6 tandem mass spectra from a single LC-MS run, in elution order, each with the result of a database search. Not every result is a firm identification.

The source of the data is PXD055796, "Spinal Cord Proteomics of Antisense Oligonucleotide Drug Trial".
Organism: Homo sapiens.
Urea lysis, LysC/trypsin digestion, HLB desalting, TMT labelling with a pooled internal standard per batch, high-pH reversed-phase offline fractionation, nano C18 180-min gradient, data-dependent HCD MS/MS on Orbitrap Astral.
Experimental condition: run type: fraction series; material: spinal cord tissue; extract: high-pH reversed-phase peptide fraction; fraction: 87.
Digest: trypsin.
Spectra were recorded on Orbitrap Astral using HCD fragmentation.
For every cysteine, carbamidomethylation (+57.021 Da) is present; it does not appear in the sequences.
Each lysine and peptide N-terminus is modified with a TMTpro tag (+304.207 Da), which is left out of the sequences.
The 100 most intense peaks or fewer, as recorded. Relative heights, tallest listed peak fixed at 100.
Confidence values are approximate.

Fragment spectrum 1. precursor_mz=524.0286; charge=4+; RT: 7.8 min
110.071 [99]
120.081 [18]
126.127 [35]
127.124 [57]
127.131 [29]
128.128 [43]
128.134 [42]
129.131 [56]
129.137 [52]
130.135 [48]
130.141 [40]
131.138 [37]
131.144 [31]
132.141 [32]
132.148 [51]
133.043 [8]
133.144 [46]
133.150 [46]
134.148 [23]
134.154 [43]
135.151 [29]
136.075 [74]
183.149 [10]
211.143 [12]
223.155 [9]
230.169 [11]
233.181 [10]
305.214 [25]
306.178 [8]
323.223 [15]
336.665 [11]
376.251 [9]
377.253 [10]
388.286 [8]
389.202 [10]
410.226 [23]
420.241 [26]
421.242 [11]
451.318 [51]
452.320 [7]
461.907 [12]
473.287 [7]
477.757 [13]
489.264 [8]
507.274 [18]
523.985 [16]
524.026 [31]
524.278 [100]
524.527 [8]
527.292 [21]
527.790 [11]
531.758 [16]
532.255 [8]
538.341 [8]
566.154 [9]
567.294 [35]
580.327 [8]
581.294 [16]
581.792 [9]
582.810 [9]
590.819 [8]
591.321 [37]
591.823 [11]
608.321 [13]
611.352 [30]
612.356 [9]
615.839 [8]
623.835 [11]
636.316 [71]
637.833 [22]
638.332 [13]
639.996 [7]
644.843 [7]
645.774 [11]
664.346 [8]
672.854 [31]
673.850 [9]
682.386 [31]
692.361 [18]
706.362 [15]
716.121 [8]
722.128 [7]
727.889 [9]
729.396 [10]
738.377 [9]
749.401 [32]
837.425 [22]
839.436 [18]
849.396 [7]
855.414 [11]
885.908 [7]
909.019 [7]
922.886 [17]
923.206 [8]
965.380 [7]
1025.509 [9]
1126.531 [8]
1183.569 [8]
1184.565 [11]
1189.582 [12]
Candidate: none found
Observed mass: 2092.085 Da

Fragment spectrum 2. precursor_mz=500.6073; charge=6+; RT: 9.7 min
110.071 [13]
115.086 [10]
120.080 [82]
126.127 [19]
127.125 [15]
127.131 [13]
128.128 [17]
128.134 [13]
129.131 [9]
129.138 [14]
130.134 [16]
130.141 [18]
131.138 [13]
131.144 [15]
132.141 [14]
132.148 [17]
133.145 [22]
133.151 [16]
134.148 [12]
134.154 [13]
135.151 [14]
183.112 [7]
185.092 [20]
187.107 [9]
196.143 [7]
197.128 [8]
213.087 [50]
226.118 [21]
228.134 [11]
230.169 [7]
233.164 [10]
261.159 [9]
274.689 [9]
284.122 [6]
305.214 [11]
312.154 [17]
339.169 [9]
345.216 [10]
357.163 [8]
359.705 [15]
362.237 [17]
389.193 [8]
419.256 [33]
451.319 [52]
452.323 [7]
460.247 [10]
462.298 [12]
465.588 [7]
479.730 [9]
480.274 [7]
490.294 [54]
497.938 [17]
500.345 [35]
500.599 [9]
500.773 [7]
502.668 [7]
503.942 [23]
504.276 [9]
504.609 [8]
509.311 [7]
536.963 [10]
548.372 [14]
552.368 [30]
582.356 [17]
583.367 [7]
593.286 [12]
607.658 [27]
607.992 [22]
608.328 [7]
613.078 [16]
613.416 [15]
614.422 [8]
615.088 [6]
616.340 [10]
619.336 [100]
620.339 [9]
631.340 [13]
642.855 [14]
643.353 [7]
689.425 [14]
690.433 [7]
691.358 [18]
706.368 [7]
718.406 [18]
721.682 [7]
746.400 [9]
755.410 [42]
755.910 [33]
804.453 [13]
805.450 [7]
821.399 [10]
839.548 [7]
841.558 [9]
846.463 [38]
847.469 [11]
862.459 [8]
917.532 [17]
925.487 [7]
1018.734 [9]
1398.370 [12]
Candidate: GGAEVQIFAPDVPQMHVIDHTK with an M+1 precursor
Confidence: 99%
Explained intensity: 76% | Bond coverage: 17 of 21 | Observed mass: 2997.600 Da (M+1 peak)
Peak identities: 619.336 is b4, 120.080 is immonium F, 490.294 is b3, 451.319 is y1, 213.087 is int. PD, 755.410 is y10^2, 846.463 is b6, 755.910 is y10^2+i, 419.256 is b2, 552.368 is y2, 607.658 is y13^3, 503.942 is y10^3, 133.145 is tag reporter, 607.992 is y13^3+i, 226.118 is int. PQ, 185.092 is int. PD-CO, 126.127 is tag reporter, 130.141 is tag reporter, 718.406 is b5, 312.154 is int. PDV, 917.532 is y5, 128.128 is tag reporter, 362.237 is b1, 132.148 is tag reporter, 130.134 is tag reporter, 133.151 is tag reporter, 131.144 is tag reporter, 127.125 is tag reporter, 129.138 is tag reporter, 132.141 is tag reporter, 689.425 is y3, 135.151 is tag reporter, 642.855 is y8^2, 804.453 is y4, 131.138 is tag reporter, 134.154 is tag reporter, 110.071 is immonium H, 128.134 is tag reporter, 631.340 is y14^3, 127.131 is tag reporter, 462.298 is a3, 593.286 is int. PQMHV, 134.148 is tag reporter, 847.469 is b6+i, 228.134 is int. VQ, 305.214 is intact tag, 345.216 is y3^2, 536.963 is y11^3, 233.164 is int. IF-CO, 620.339 is b4+i, 261.159 is int. IF, 746.400 is y10-H2O^2, 504.276 is y10^3+i, 129.131 is tag reporter, 862.459 is y12^2, 504.609 is y10^3+2i, 197.128 is int. VP, 452.323 is y1+i, 706.368 is int. PQMHVI, 690.433 is y3+i, 643.353 is y8^2+i, 608.328 is y13^3+2i, 805.450 is y4+i, 284.122 is int. APD

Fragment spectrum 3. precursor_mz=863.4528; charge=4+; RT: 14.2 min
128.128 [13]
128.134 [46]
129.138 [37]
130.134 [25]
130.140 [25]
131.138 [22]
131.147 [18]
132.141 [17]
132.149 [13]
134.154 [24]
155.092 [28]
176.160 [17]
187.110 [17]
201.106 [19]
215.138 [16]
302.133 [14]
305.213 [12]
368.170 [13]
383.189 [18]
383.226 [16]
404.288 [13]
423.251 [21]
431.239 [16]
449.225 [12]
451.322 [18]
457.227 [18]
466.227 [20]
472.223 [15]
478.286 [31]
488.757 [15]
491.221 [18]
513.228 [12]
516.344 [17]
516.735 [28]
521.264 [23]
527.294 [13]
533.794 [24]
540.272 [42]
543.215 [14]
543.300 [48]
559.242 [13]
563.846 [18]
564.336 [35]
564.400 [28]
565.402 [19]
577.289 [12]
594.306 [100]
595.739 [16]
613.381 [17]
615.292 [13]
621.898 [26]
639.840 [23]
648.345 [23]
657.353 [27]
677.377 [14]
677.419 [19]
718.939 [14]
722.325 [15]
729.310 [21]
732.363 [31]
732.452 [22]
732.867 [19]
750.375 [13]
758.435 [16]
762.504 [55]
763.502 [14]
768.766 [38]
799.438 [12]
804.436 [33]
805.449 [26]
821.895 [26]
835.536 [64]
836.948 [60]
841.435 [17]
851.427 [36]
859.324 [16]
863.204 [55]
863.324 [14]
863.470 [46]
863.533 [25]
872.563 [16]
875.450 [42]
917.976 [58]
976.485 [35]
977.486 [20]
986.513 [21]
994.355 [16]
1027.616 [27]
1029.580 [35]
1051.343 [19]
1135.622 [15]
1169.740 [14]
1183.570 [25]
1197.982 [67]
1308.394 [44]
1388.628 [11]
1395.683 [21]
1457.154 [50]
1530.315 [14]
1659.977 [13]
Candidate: SSDPLGDTASN(deam)LGSAVDELMRHQPTLK with an M+2 precursor
Confidence: 75%
Runners-up: SSDPLGDTASNLGSAVDELMRHQ(deam)PTLK with an M+2 precursor (confidence 15%)
Observed mass: 3449.782 Da (M+2 peak)
Peak identities (best match): 594.306 is b3, 762.504 is y4, 128.134 is tag reporter, 129.138 is tag reporter, 976.485 is b7, 804.436 is b5, 564.400 is y2, 1027.616 is y6, 130.140 is tag reporter, 130.134 is tag reporter, 134.154 is tag reporter, 131.138 is tag reporter, 977.486 is b7+i, 565.402 is y2+i, 451.322 is y1, 131.147 is tag reporter, 132.141 is tag reporter, 872.563 is y5-H2O, 763.502 is y4+i, 128.128 is tag reporter, 132.149 is tag reporter, 305.213 is intact tag

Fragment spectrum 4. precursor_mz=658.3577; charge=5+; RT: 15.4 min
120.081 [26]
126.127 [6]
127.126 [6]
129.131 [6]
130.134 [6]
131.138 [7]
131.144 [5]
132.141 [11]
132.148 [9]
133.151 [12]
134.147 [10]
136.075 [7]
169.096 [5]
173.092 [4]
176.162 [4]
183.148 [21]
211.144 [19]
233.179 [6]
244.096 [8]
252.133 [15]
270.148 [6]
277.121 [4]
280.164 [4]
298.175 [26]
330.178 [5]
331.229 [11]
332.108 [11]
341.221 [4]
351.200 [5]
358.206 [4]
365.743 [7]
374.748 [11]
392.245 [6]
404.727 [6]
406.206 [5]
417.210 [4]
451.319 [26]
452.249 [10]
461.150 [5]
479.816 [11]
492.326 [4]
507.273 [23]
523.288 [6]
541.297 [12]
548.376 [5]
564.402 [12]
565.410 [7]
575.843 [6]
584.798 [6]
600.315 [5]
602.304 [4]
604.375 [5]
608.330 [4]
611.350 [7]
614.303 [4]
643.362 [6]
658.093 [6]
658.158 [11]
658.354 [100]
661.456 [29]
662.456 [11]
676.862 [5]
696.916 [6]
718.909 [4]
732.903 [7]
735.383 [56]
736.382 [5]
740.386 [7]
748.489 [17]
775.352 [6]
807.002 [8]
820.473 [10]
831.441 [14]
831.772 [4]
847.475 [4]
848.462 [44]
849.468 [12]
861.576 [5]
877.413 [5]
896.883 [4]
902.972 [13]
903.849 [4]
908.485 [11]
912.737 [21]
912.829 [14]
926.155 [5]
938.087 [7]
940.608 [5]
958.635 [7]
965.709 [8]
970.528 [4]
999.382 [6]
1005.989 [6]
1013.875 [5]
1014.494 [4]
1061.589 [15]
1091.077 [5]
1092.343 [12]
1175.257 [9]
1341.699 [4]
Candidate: SDVEIPATVTAFSFEDDTVPLSPLK with an M+1 precursor
Confidence: 90%
Explained intensity: 57% | Bond coverage: 10 of 24 | Observed mass: 3286.752 Da (M+1 peak)
Peak identities: 658.354 is parent^5+i, 735.383 is b4, 848.462 is b5, 661.456 is y3, 120.081 is immonium F, 451.319 is y1, 298.175 is int. TVP, 507.273 is b2, 748.489 is y4, 541.297 is int. PATVTA, 564.402 is y2, 133.151 is tag reporter, 849.468 is b5+i, 662.456 is y3+i, 374.748 is y4^2, 332.108 is int. DDT, 331.229 is y3^2, 658.158 is parent^5, 132.141 is tag reporter, 479.816 is y6^2, 134.147 is tag reporter, 820.473 is a5, 132.148 is tag reporter, 958.635 is y6, 365.743 is y4-H2O^2, 565.410 is y2+i, 131.138 is tag reporter, 127.126 is tag reporter, 129.131 is tag reporter, 130.134 is tag reporter, 392.245 is b1, 126.127 is tag reporter, 861.576 is y5, 461.150 is int. EDDT, 131.144 is tag reporter, 940.608 is y6-H2O, 736.382 is b4+i, 280.164 is int. TVP-H2O

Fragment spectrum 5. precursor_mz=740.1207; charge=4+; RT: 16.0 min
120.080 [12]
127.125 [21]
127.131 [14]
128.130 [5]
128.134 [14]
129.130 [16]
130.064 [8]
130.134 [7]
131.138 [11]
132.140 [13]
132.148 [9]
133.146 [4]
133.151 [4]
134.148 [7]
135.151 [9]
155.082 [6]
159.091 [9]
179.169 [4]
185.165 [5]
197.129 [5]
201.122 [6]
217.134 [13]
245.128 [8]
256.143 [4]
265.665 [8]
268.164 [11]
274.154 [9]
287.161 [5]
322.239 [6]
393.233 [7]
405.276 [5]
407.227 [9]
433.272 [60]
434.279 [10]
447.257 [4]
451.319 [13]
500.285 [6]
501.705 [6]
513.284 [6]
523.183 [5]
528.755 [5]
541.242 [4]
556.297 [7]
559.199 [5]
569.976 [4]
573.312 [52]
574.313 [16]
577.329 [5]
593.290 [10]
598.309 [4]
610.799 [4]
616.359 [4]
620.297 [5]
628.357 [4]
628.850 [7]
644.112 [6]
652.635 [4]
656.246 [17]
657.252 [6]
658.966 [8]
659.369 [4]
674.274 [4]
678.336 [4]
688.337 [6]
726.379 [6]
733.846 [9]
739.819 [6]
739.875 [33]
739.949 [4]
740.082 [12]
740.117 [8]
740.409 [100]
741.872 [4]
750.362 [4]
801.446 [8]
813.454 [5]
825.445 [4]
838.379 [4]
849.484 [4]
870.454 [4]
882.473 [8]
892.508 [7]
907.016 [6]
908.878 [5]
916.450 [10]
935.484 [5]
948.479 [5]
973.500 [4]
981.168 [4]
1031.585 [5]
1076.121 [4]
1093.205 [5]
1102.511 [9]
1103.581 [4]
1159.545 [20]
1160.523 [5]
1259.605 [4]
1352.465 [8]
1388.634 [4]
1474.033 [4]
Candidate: QPPWCDPLGPFVVGGEDLDPFGPR with an M+1 precursor
Confidence: 90%
Explained intensity: 44% | Bond coverage: 8 of 23 | Observed mass: 2956.454 Da (M+1 peak)
Peak identities: 433.272 is b1, 573.312 is y5, 127.125 is tag reporter, 1159.545 is y11, 656.246 is int. PPWCD, 574.313 is y5+i, 129.130 is tag reporter, 128.134 is tag reporter, 127.131 is tag reporter, 132.140 is tag reporter, 120.080 is immonium F, 131.138 is tag reporter, 268.164 is int. PLG, 916.450 is y8, 434.279 is b1+i, 159.091 is immonium W, 132.148 is tag reporter, 135.151 is tag reporter, 1102.511 is y10, 134.148 is tag reporter, 130.134 is tag reporter, 688.337 is y6, 500.285 is int. PFVVG, 657.252 is int. PPWCD+i, 128.130 is tag reporter, 559.199 is int. PWCD, 405.276 is a1, 813.454 is b4, 287.161 is y5^2, 133.146 is tag reporter, 133.151 is tag reporter, 973.500 is b5

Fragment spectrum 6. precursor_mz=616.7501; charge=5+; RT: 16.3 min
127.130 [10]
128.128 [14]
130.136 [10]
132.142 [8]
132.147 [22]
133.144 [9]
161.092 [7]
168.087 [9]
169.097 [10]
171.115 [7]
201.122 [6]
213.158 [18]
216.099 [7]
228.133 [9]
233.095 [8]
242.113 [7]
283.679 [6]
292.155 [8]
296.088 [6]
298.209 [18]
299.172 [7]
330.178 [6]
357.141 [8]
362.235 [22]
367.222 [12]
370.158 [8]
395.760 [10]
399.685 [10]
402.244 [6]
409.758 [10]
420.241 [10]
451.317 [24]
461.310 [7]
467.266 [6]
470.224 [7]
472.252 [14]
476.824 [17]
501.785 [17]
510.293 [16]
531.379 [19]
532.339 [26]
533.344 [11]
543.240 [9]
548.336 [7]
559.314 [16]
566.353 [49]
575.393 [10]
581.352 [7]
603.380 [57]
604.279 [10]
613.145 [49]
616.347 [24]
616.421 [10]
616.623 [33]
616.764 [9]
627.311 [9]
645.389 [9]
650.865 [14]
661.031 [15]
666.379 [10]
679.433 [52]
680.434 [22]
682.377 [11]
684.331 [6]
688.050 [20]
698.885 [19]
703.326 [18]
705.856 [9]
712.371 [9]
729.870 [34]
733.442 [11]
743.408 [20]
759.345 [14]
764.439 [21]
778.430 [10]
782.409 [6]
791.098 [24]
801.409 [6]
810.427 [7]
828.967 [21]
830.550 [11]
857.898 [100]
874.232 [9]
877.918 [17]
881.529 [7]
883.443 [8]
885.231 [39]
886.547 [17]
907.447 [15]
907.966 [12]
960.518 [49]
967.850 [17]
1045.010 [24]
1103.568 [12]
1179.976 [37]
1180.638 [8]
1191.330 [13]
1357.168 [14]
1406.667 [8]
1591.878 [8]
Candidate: GVAALTSDPAVQAIVLDTASDVLDK with an M+2 precursor
Confidence: 90%
Explained intensity: 24% | Bond coverage: 7 of 24 | Observed mass: 3078.714 Da (M+2 peak)
Peak identities: 603.380 is b4, 679.433 is y3, 566.353 is y2, 532.339 is b3, 451.317 is y1, 132.147 is tag reporter, 680.434 is y3+i, 362.235 is b1, 886.547 is b7-H2O, 128.128 is tag reporter, 533.344 is b3+i, 682.377 is y10-NH3^2, 127.130 is tag reporter, 130.136 is tag reporter, 133.144 is tag reporter, 132.142 is tag reporter, 461.310 is b2, 548.336 is y2-H2O, 283.679 is y2^2